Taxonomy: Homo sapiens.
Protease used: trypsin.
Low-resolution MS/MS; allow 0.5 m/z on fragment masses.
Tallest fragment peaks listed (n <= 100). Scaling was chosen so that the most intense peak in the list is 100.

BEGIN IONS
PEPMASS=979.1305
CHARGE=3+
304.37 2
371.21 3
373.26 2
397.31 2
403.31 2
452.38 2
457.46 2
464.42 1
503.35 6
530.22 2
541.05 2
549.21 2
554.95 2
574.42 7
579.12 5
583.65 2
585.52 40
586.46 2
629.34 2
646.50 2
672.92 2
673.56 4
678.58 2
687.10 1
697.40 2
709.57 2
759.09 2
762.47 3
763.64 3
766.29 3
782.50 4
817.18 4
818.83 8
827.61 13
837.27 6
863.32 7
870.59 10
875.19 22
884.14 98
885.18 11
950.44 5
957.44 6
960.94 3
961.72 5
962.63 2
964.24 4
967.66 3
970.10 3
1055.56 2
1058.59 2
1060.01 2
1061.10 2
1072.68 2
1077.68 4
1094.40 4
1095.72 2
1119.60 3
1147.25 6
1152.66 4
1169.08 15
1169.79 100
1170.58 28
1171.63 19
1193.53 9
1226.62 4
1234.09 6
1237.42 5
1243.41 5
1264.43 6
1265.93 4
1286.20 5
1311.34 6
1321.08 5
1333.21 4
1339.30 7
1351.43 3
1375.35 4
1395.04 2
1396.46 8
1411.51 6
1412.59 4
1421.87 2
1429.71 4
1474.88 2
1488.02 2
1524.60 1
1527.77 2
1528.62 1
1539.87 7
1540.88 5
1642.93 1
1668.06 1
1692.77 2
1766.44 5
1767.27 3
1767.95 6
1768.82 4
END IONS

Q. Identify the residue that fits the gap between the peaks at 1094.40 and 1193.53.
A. The difference is 99.13, which corresponds to valine (V), residue mass 99.07.

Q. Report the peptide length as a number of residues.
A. 27 residues long.

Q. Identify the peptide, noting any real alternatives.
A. SVEERDSGSFVAFQNIPGSELM[Oxidation]SSFAK
Probability correct: 0.99

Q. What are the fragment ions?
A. 1169.79 -> y11, 884.14 -> b16^2+, 585.52 -> y11^2+, 875.19 -> b16-H2O^2+ or b16-NH3^2+, 827.61 -> b15^2+ or y15-H2O^2+, 1193.53 -> b11, 818.83 -> b15-NH3^2+ or b15-H2O^2+, 1396.46 -> y13, 1264.43 -> b12, 1411.51 -> b13, 1286.20 -> b24^2+, 1094.40 -> b10, 1375.35 -> y25^2+, 1412.59 -> b13 13C, 960.94 -> b18^2+, 1395.04 -> b26^2+, 452.38 -> y4, 1524.60 -> y14

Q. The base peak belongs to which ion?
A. m/z 1169.79 is labelled y11, which refers to the last 11 residues (PGSELMSSFAK), charge 1+.

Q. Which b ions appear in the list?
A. b10, b11, b12, b13, b16, b18, b24 and b26.

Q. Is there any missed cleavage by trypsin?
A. After R5; 1 in total.

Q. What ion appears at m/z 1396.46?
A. The peak at m/z 1396.46 comes from y13, that is, the last 13 residues (NIPGSELMSSFAK), charge 1+.